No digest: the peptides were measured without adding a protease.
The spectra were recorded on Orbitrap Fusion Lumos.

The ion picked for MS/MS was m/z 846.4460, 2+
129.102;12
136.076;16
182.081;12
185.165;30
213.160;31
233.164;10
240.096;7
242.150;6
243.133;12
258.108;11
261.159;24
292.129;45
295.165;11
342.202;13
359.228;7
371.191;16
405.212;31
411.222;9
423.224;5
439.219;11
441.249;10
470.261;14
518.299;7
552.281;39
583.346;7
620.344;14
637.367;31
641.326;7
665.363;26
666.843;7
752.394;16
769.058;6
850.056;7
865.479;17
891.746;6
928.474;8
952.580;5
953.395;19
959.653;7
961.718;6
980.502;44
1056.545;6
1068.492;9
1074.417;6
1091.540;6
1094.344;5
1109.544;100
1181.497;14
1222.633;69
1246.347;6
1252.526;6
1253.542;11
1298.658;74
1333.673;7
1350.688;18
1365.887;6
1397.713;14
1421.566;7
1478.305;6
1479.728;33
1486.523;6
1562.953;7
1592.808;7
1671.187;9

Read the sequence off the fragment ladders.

Precursor at m/z 846.4460 and 2+, hence neutral mass 1690.877 Da.

The y ions, taken from the C-terminus, build up from water plus a proton (19.018):
y1 182.081: +163.063 = Y
y2 295.165: +113.084 = L/I
y? 637.367: +342.202 = residues left unassigned
y? 752.394: +115.027 = D
y? 865.479: +113.085 = L/I
y? 980.502: +115.023 = D
y? 1109.544: +129.042 = E
y? 1222.633: +113.089 = L/I
y? 1350.688: +128.055 = Q
y? 1479.728: +129.040 = E
y? 1592.808: +113.080 = L/I
Step from the last y ion to MH+: 99.08 = V

The b series goes from the N-terminus, and its starting value is a proton (1.007):
b2 213.160: +212.153 = possibly L/I + V (order not shown)
b3 342.202: +129.042 = E
b4 470.261: +128.059 = Q
b5 583.346: +113.085 = L/I
b? 1298.658: +715.312 = residues left unassigned
b? 1397.713: +99.055 = V
The last b ion falls 276.16 short of MH+ minus water, which corresponds to possibly L/I + Y (order not shown)

The complement of y 637.367 lies 243.13 from b 1298.658: possibly D + K, or R + S (order not shown)

So far the sequence reads VLEQLEDLD(243.13 Da)VLY, with masses in place of the unread parts. I and L are not distinguished.

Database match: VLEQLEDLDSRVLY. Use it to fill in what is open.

The gap of 243.13 is SR, calculated 243.133.
The peptide's calculated mass is 1690.878 Da.

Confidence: very strong
Peaks accounted for: imm. Y at 136.076, y(1) at 182.081, a(2) at 185.165, b(2) at 213.160, internal EQ-H2O at 240.096, internal QL at 242.150, internal LE at 243.133, internal EQ at 258.108, y(2) at 295.165, b(3) at 342.202, internal LEQ at 371.191, b(4) at 470.261, b(5) at 583.346, y(5)-NH3 at 620.344, y(5) at 637.367, b(11)-NH3²⁺ at 641.326, y(11)-H2O²⁺ at 666.843, y(6) at 752.394, y(7) at 865.479, y(8) at 980.502, y(9)-H2O at 1091.540, y(9) at 1109.544, y(10) at 1222.633, b(11) at 1298.658, y(11)-NH3 at 1333.673, y(11) at 1350.688, b(12) at 1397.713, y(12) at 1479.728, y(13) at 1592.808